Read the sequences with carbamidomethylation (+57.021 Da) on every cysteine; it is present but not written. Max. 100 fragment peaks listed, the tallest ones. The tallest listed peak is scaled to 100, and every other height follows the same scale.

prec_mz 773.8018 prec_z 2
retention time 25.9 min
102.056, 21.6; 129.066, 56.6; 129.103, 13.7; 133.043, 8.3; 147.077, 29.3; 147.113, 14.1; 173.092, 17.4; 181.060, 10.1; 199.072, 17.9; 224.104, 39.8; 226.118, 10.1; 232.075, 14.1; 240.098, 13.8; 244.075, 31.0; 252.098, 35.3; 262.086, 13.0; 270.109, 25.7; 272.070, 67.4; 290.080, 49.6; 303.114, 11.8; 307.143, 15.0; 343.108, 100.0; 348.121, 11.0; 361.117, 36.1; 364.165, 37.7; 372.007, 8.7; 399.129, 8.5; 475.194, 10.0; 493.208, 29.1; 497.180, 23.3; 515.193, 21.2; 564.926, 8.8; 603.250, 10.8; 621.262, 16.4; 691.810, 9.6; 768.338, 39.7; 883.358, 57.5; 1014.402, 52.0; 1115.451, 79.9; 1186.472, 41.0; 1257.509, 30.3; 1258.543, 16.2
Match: ECAATMDFQEGCK
Posterior probability: 99%
Next best: none
Modifications: only the fixed ones | Intensity explained: 64% | Neutral mass: 1545.589 Da
Fragment matches: 102.056 a1; 129.103 y1-H2O; 133.043 Imm-C(cam); 147.113 y1; 173.092 AT internal; 232.075 CA internal; 262.086 a2; 272.070 b2-H2O; 290.080 b2; 303.114 CAA internal; 307.143 y2; 343.108 b3-H2O; 348.121 TMD internal; 361.117 b3; 364.165 y3; 475.194 y4-H2O; 493.208 y4; 515.193 b5-H2O; 603.250 y5-H2O; 621.262 y5; 768.338 y6; 883.358 y7; 1014.402 y8; 1115.451 y9

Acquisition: For digestion, trypsin was used. Fragmentation by HCD; spectra measured on Q Exactive HF.